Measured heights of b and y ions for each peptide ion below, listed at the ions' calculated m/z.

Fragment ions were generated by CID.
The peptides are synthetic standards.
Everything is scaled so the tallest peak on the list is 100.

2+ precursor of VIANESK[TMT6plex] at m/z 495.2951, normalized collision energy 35
213.160 20 b2
284.197 10 b3
353.700 5 y4^2
376.276 30 y1
389.219 36 y5^2
398.240 14 b4
445.761 5 y6^2
463.308 100 y2
527.282 28 b5
592.350 21 y3
614.314 9 b6
706.393 27 y4
777.430 43 y5

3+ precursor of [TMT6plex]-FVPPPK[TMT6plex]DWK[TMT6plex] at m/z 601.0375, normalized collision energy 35
188.642 1 y1^2
376.276 6 y1
377.239 31 b1
476.307 57 b2
562.355 40 y2
566.350 10 y5^2
573.360 2 b3
614.876 19 y6^2
620.379 50 b7^2
663.403 100 y7^2
677.382 5 y3
712.937 13 y8^2
1131.693 2 y5
1228.745 2 y6
1325.798 1 y7

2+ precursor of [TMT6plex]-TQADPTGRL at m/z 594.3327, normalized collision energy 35
331.218 2 b1
459.276 2 b2
528.785 4 b8^2
530.314 2 b3
543.325 99 y5
645.341 100 b4
843.441 1 b6
857.448 2 y8

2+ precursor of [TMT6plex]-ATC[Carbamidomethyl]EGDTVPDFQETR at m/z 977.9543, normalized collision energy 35
276.167 2 y2
301.207 3 b1
402.255 4 b2
405.209 2 y3
533.268 2 y4
562.286 5 b3
680.336 100 y5
691.328 16 b4
748.350 6 b5
777.330 1 y13^2
795.363 3 y6
863.377 89 b6
892.416 61 y7
991.484 8 y8
1063.493 54 b8
1092.532 61 y9
1207.559 3 y10
1264.580 18 y11
1275.572 65 b10
1393.623 4 y12
1422.641 3 b11
1550.699 2 b12
1553.654 3 y13
1654.701 9 y14
1679.742 6 b13
1780.790 3 b14

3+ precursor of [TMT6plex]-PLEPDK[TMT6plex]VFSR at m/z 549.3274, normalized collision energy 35
175.119 5 y1
262.151 1 y2
409.219 3 y3
433.276 100 y5^2
440.307 9 b2
490.790 2 y6^2
508.288 3 y4
539.316 93 y7^2
569.350 62 b3
603.838 7 y8^2
619.381 25 b7^2
660.380 6 y9^2
692.916 13 b8^2
736.432 38 b9^2
781.429 38 b5
865.546 2 y5
1077.625 3 y7

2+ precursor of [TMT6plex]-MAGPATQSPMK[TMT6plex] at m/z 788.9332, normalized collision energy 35
361.211 42 b1
376.276 37 y1
432.248 48 b2
460.757 3 y6^2
489.269 40 b3
496.276 2 y7^2
507.316 7 y2
544.802 4 y8^2
573.313 4 y9^2
586.322 9 b4
604.369 100 y3
608.831 4 y10^2
657.359 28 b5
691.401 69 y4
758.407 35 b6
819.460 22 y5
886.465 39 b7
920.507 32 y6
973.497 47 b8
991.544 6 y7
1070.550 3 b9
1088.597 52 y8
1145.619 61 y9
1201.591 14 b10
1216.656 47 y10

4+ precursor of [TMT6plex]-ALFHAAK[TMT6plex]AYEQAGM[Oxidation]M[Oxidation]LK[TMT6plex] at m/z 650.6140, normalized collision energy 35
318.701 5 y3^2
349.713 5 b4^2
376.276 34 y1
385.232 5 b5^2
392.219 7 y4^2
399.922 5 b7^3
414.291 1 b2
420.750 10 b6^2
423.601 12 b8^3
456.248 6 y6^2
477.955 6 b9^3
489.360 22 y2
520.278 1 y7^2
520.969 17 b10^3
561.360 7 b3
563.656 35 b11^3
584.799 2 y8^2
587.321 46 y11^3
599.379 7 b7^2
606.342 43 b13^3
634.898 100 b8^2
636.395 22 y3
655.354 18 b14^3
680.365 1 y14^3
698.419 6 b4
704.365 44 b15^3
716.429 7 b9^2
742.060 35 b16^3
767.083 1 y16^3
769.456 1 b5
780.951 15 b10^2
783.431 5 y4
840.452 10 y5
844.980 30 b11^2
880.498 41 b12^2
909.009 23 b13^2
911.489 4 y6
915.997 4 y12^2
951.515 4 y13^2
982.527 9 b14^2

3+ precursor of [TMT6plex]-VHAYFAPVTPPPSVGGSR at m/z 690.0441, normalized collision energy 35
329.239 2 b1
330.177 3 y7^2
350.703 5 b4^2
376.194 14 y4
378.704 8 y8^2
424.237 14 b5^2
427.230 3 y9^2
459.755 44 b6^2
466.298 2 b2
475.262 3 y5
477.754 14 y10^2
508.282 2 b7^2
527.288 2 y11^2
537.335 2 b3
557.816 41 b8^2
562.294 3 y6
611.333 13 y13^2
656.866 13 b10^2
659.347 14 y7
700.398 5 b4
705.393 2 b11^2
753.919 2 b12^2
756.400 14 y8
766.399 3 y15^2
797.435 3 b13^2
801.917 3 y16^2
846.969 8 b14^2
847.466 14 b5
853.453 100 y9
870.447 3 y17^2
875.480 3 b15^2
903.991 2 b16^2
918.503 56 b6
947.507 11 b17^2
954.500 35 y10
1053.569 3 y11
1114.625 5 b8
1150.621 17 y12
1215.672 16 b9
1221.659 10 y13

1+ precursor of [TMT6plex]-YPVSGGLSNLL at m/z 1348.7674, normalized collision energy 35
393.234 7 b1
490.286 3 b2
589.355 16 b3
673.388 1 y7
676.387 14 b4
733.408 8 b5
760.420 3 y8
790.430 20 b6
903.514 30 b7
956.541 58 y10
990.546 19 b8
1104.589 61 b9
1217.673 100 b10

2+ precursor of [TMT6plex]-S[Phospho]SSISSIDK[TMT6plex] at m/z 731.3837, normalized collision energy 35
376.276 77 y1
397.169 9 b1
484.201 2 b2
491.303 18 y2
571.233 1 b3
604.387 12 y3
684.317 13 b4
691.419 100 y4
771.349 1 b5
778.451 41 y5
891.535 14 y6
971.465 3 b7
978.567 13 y7
1065.599 24 y8
1086.492 32 b8

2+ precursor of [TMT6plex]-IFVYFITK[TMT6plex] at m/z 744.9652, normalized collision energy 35
343.254 38 b1
376.276 20 y1
477.323 46 y2
490.323 62 b2
589.391 75 b3
590.407 42 y3
737.476 38 y4
752.454 30 b4
899.523 52 b5
900.539 100 y5
999.608 42 y6
1012.607 33 b6
1113.655 15 b7
1146.676 96 y7

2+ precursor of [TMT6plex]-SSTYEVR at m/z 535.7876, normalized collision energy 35
175.119 11 y1
274.187 78 y2
317.202 2 b1
403.230 2 y3
404.234 2 b2
505.282 8 b3
566.293 1 y4
667.341 3 y5
668.345 15 b4
754.373 5 y6
797.388 100 b5
896.456 12 b6

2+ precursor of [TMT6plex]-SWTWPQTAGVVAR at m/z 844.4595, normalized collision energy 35
317.202 9 b1
345.224 2 y3
501.314 3 y5
503.282 15 b2
572.352 5 y6
604.329 31 b3
673.399 6 y7
790.409 41 b4
801.458 5 y8
898.510 100 y9
1015.520 5 b6
1084.590 34 y10
1116.568 3 b7
1185.637 27 y11
1187.605 5 b8
1244.626 4 b9
1343.695 4 b10
1371.717 13 y12
1442.763 3 b11
1513.800 6 b12